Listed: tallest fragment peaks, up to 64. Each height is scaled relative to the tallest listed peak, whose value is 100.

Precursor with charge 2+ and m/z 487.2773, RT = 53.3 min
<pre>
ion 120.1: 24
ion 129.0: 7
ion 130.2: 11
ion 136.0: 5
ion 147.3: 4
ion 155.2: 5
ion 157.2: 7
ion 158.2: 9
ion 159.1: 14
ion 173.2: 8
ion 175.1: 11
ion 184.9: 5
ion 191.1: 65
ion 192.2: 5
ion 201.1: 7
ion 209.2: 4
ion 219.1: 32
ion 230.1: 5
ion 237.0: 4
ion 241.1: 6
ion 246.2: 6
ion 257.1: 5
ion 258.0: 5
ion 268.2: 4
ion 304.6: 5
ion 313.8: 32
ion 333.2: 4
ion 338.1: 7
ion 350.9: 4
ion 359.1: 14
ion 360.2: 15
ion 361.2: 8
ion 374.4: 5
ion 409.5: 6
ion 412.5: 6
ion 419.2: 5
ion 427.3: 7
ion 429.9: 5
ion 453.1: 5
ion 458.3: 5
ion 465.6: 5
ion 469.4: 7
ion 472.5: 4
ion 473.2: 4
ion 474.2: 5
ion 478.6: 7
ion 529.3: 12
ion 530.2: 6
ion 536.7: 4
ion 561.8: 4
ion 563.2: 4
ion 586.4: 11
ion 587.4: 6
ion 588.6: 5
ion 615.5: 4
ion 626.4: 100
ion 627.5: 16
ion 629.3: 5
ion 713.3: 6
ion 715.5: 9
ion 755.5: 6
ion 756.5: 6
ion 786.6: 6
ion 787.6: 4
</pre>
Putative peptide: AFEPGLLAR [confident]
Chemical formula: C45H72N12O12
Calculated mass: 972.5393 Da
Mass error: +0.8 ppm
Explained intensity: 53%
Backbone bonds with an ion: 6 of 8
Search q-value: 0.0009
Source protein: Mg-protoporphyrin IX chelatase (bchI, A0AAX3W8N2)
Stretches of unproven order: A1-F2, G5-L6
Labelled peaks: 120.1 -> Imm-F | 158.2 -> y1-NH3 | 175.1 -> y1 | 191.1 -> a2 | 201.1 -> b2-H2O | 219.1 -> b2 | 246.2 -> y2 | 313.8 -> y6++ | 359.1 -> y3 | 474.2 -> a5 | 529.3 -> y5 | 626.4 -> y6 | 627.5 -> y6 isotope | 755.5 -> y7

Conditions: Source organism: Methylorubrum extorquens PA1. Experimental condition: strain: PA1; material: bacterial cells; setting: in planta (Arabidopsis thaliana phyllosphere). Digestion was done with trypsin. The mass spectrometer used was Orbitrap Fusion, with HCD as the fragmentation method. Fragment m/z values are accurate only to about 0.5.